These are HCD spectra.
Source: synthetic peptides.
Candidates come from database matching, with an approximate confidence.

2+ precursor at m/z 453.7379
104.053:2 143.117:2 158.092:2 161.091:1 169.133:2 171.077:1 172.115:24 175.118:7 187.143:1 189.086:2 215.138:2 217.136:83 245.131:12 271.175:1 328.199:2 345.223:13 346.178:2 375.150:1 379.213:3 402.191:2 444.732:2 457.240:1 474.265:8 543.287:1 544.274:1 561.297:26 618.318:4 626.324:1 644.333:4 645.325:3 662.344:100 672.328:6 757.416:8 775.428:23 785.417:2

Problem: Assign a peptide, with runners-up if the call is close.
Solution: MLTSEGLR, probability 99%

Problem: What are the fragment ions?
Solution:
662.344,y6
217.136,a2
561.297,y5
775.428,y7
345.223,y3
245.131,b2
757.416,y7-H2O
474.265,y4
175.118,y1
644.333,y6-H2O
379.213,y7-H2O++
328.199,y3-NH3
346.178,b3
215.138,internal-LT
104.053,imm(M)
158.092,y1-NH3
444.732,parent-H2O++
189.086,internal-TS
187.143,internal-LT-CO
543.287,y5-H2O
171.077,internal-TS-H2O
271.175,y2-NH3
375.150,internal-TSEG
544.274,y5-NH3
161.091,internal-TS-CO
457.240,y4-NH3

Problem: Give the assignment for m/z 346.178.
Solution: The annotation at m/z 346.178 is b3, which stands for the first 3 residues (MLT), charge 1+.

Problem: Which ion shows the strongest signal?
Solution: m/z 662.344, ion y6, the last 6 residues (TSEGLR), charge 1+.

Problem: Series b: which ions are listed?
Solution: b2 and b3.

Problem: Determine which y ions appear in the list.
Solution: y1, y3, y4, y5, y6 and y7.